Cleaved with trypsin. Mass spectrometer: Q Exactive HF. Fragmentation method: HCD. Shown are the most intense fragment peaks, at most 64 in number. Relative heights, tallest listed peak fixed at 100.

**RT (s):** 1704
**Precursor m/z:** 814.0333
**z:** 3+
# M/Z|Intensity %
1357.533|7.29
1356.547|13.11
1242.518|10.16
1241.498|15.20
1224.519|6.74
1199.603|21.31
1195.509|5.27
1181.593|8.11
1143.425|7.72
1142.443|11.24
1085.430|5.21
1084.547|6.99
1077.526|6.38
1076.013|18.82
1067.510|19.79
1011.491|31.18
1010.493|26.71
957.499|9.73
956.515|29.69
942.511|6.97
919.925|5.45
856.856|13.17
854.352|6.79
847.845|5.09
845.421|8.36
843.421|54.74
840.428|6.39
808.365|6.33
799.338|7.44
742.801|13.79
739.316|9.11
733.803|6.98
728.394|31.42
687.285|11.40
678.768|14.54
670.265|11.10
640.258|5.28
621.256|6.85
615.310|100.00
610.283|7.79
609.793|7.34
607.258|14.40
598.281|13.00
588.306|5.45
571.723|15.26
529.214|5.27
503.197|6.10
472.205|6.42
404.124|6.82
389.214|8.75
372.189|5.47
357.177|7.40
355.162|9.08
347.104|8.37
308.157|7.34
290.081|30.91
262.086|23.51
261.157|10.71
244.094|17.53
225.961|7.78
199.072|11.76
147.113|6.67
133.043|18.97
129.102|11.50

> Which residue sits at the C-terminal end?
Lysine, K.

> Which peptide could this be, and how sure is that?
C[Carbamidomethyl]EGGVVHC[Carbamidomethyl]GEGVDQLDLPEQNK
ID confidence: high

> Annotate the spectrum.
y1-H2O+ (129.102), a1+ (133.043), y1+ (147.113), DQ internal (244.094), y2+ (261.157), a2+ (262.086), b2+ (290.081), y5++ (308.157), b3+ (347.104), PEQ internal (355.162), DQL internal (357.177), y3-NH3+ (372.189), y3+ (389.214), b4+ (404.124), DQLD internal (472.205), b5+ (503.197), b11++ (571.723), y5-NH3+ (598.281), y5+ (615.310), b12++ (621.256), b13++ (678.768), y6+ (728.394), b14-H2O++ (733.803), b7+ (739.316), b14++ (742.801), b15++ (799.338), p-NH3+++ (808.365), y7+ (843.421), b16-H2O++ (847.845), b16++ (856.856), y16++ (919.925), y8+ (956.515), y18-NH3++ (1010.493), y20-NH3++ (1067.510), y20++ (1076.013), b10+ (1085.430), b11+ (1142.443), y10-H2O+ (1181.593), y10+ (1199.603), b12+ (1241.498), b13+ (1356.547)

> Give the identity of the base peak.
The peak at m/z 615.310 is y5+: the last 5 residues (PEQNK), charge 1+.